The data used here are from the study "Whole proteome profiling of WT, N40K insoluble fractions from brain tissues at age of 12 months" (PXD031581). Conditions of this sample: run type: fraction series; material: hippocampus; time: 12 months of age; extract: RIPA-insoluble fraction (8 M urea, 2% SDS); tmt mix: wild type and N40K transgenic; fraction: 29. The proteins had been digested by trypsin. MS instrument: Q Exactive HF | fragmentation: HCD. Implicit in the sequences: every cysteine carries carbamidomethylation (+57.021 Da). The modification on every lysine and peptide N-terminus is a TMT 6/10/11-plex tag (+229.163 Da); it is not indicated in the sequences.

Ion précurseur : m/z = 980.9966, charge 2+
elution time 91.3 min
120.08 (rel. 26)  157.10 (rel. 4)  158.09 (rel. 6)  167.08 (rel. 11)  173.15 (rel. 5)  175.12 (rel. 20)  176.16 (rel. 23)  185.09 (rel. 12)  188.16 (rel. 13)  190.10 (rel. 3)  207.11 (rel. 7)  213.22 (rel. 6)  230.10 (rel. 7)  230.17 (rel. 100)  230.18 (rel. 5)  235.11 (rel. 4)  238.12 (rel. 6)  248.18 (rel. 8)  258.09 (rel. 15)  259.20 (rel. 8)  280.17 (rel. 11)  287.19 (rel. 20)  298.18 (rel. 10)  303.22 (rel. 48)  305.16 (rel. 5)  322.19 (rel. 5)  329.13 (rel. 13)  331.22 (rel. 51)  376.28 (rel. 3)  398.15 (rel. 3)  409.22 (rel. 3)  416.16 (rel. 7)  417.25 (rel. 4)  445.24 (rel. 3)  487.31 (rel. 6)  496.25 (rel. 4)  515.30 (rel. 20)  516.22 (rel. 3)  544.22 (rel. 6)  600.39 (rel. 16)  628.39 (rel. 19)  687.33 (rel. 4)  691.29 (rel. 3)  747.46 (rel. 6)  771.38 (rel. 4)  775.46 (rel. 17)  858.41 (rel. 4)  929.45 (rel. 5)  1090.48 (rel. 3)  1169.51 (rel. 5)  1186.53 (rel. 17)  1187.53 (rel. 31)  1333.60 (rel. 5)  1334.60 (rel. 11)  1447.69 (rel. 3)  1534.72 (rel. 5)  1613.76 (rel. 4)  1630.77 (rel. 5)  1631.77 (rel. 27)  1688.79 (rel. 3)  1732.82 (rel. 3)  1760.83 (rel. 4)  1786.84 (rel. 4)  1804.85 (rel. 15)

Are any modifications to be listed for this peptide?
No reportable modification.

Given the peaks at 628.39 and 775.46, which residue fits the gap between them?
Gap of 147.07 observed, consistent with residue mass 147.07 for phenylalanine (F).

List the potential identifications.
#1 TPSLFPCASGAFSSFR - 99%

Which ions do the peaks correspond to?
175.12 = y1 | 322.19 = y2 | 409.22 = y3 | 496.25 = y4 | 771.38 = y7 | 858.41 = y8 | 929.45 = y9 | 1186.53 = y11 | 1333.60 = y12 | 1630.77 = y15 | 331.22 = b1 | 515.30 = b3 | 628.39 = b4 | 775.46 = b5 | 158.09 = y1-NH3 | 305.16 = y2-NH3 | 1169.51 = y11-NH3 | 303.22 = a1 | 487.31 = a3 | 600.39 = a4 | 747.46 = a5 | 280.17 = internal PSL-H2O | 298.18 = internal PSL | 329.13 = internal PCA | 416.16 = internal PCAS | 445.24 = internal PSLF | 544.22 = internal PCASGA | 120.08 = Imm-F | 230.17 = intact tag

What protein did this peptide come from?
Galectin-3-binding protein (Lgals3bp, Q07797), residues 547 to 562.

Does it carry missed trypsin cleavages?
None were missed.

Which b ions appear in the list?
b1, b3, b4 and b5.

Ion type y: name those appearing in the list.
y1, y2, y3, y4, y7, y8, y9, y11, y12 and y15.